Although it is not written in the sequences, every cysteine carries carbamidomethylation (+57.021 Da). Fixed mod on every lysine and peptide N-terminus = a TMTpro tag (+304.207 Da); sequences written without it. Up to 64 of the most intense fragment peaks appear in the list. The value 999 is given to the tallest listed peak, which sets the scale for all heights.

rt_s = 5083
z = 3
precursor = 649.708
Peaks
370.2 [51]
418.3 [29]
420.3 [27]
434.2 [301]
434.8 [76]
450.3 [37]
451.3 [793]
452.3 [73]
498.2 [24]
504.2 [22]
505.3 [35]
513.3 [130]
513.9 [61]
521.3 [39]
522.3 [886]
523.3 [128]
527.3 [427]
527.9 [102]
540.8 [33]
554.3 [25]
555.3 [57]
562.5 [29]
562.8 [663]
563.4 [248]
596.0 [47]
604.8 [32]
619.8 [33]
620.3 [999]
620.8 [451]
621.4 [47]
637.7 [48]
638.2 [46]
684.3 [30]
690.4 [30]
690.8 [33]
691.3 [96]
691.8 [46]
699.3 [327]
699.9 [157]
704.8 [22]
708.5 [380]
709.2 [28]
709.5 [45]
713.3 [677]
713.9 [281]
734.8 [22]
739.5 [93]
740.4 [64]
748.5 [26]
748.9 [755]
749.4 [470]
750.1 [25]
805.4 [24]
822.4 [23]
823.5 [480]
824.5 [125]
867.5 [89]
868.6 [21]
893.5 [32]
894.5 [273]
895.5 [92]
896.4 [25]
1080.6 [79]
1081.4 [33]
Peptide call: LHLAQWADWAK (confidence 99%)
Modifications: only the fixed ones; Bonds covered: 9 of 10; Source protein: Putative secreted protein (KY5_0310c, A0A291Q1F6); Location: 280-290; Residues whose order the peaks leave open: L3-A4
Ion assignments:
370.2 b4(2+)
418.3 b1
434.2 b5(2+)
451.3 y1
452.3 y1 iso1
522.3 y2
523.3 y2 iso1
527.3 a2 or b6(2+)
540.8 y6(2+)
555.3 b2
562.8 b7(2+)
620.3 b8(2+)
690.4 y3-H2O
691.3 y3-NH3
708.5 y3
713.3 b9(2+)
739.5 b4
748.9 b10(2+)
805.4 y4-H2O
823.5 y4
824.5 y4 iso1
867.5 b5
868.6 b5 iso1
894.5 y5
895.5 y5 iso1
1080.6 y6
1081.4 y6 iso1

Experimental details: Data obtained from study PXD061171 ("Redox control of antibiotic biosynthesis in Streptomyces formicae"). Material from Streptomyces formicae was analysed. Experimental condition: material: whole-cell biomass; medium: SFM agar; time: 5 days growth. Digestion was done with trypsin. How were the spectra acquired? On Orbitrap Eclipse, using CID. The fragment scans are low resolution (about ±0.5 m/z).